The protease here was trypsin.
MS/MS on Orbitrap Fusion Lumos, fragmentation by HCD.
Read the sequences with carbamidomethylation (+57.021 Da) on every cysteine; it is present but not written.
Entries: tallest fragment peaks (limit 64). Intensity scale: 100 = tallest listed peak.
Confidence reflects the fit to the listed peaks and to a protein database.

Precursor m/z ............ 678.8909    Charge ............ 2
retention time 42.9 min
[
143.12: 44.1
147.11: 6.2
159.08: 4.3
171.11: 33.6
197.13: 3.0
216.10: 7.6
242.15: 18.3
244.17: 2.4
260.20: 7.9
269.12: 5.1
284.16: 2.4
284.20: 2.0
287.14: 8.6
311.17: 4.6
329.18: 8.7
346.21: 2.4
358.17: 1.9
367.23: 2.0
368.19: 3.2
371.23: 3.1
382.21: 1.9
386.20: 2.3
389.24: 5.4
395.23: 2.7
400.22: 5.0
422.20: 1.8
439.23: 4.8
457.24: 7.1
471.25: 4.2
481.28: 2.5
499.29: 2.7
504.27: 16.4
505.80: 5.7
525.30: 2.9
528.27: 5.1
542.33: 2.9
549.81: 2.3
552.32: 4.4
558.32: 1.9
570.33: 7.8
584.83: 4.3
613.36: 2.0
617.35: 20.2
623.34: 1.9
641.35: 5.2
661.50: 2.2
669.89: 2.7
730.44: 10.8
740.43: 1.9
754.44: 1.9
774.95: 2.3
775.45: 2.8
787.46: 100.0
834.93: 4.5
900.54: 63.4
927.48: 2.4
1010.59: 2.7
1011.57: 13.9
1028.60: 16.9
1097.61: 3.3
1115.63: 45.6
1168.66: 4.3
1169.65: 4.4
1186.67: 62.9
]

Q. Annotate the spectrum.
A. [(787.46, "y7"), (900.54, "y8"), (1186.67, "y11"), (1115.63, "y10"), (143.12, "a2"), (171.11, "b2"), (617.35, "y5"), (242.15, "b3"), (1028.60, "y9"), (504.27, "y4"), (1011.57, "y9-NH3"), (730.44, "y6"), (329.18, "b4"), (287.14, "int ASQ"), (260.20, "y2"), (570.33, "b6"), (216.10, "int SQ"), (457.24, "b5"), (147.11, "y1"), (505.80, "y9-H2O 2+"), (389.24, "y3"), (269.12, "int ASQ-H2O"), (400.22, "int ASQL"), (439.23, "b5-H2O"), (311.17, "b4-H2O"), (552.32, "b6-H2O"), (1169.65, "y11-NH3"), (584.83, "y11-H2O 2+"), (159.08, "int AS"), (1168.66, "y11-H2O"), (1097.61, "y10-H2O"), (371.23, "y3-H2O"), (542.33, "a6"), (1010.59, "y9-H2O"), (669.89, "prec-H2O 2+"), (549.81, "y10-NH3 2+"), (386.20, "int VASQ"), (284.20, "int LGL"), (558.32, "y10 2+"), (740.43, "b8")]

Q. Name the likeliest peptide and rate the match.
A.
1. AVASQLGLLDEIK	0.99

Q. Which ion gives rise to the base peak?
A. The peak at m/z 787.46 is assigned to y7, which represents the last 7 residues (GLLDEIK), charge 1+.

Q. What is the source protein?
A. Zinc finger MYM-type protein 1 (ZMYM1, Q5SVZ6, Homo sapiens), residues 13 to 25.

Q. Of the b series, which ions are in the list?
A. b2, b3, b4, b5, b6 and b8.

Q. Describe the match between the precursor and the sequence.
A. A theoretical m/z of 678.8903 puts the error at +0.9 ppm.